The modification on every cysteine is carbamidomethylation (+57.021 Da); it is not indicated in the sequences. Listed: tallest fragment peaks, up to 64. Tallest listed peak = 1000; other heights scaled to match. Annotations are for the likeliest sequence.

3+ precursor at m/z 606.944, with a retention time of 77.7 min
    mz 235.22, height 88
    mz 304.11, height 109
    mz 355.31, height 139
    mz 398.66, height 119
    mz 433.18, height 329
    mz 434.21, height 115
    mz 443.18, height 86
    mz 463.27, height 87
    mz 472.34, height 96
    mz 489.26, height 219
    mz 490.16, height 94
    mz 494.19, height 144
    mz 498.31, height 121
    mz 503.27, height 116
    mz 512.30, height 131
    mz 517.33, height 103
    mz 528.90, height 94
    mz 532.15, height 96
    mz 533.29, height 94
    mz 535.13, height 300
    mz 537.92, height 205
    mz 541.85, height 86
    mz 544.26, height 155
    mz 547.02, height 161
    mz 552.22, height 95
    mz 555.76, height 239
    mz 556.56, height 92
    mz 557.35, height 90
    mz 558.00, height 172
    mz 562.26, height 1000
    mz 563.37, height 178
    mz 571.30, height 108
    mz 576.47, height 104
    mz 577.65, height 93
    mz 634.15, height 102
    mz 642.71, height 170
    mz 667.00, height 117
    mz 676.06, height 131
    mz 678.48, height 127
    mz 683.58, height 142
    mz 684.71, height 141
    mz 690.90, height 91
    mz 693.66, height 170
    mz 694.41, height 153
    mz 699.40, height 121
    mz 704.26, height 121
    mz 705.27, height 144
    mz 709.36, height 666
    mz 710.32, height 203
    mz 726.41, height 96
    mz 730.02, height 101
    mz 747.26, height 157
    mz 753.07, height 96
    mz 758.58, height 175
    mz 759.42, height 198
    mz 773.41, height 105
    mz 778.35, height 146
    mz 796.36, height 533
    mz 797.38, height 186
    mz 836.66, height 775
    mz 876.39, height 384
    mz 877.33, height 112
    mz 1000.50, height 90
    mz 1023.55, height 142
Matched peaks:
y2 304.11
y3 433.18
y4 562.26
y5 709.36
y5++ 355.31
y6 796.36
y6++ 398.66
y7++ 472.34
y10++ 642.71
b7 747.26
b8 876.39
b9 1023.55
b9++ 512.30
b10++ 555.76
b13++ 758.58
b14++ 836.66
y4-H2O 544.26
y6-H2O 778.35
y4 isotope 563.37
y5 isotope 710.32
y6 isotope 797.38
b8 isotope 877.33
Best match: KAFSTPDEFSFEERE
Probability correct: 0.99
Chemical formula: C81H115N19O29
Matched intensity: 54%
Backbone bonds with an ion: 9 of 14
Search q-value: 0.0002
Protein: Eukaryotic translation initiation factor 3 subunit B (SPAC25G10.08, Q10425)
Residues: 132-146
Measured neutral mass: 1817.810 Da
Order taken from the database: K1-T5, P6-D7

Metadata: The sample material stems from Schizosaccharomyces pombe OY26. Sample conditions: strain: oy26; material: whole cell lysate; extract: in-gel digest with GluC. Protease for the digest: Glu-C. The instrument in this experiment was LTQ Orbitrap Elite; ions were fragmented by CID. Expect fragment mass errors of up to 0.5 m/z.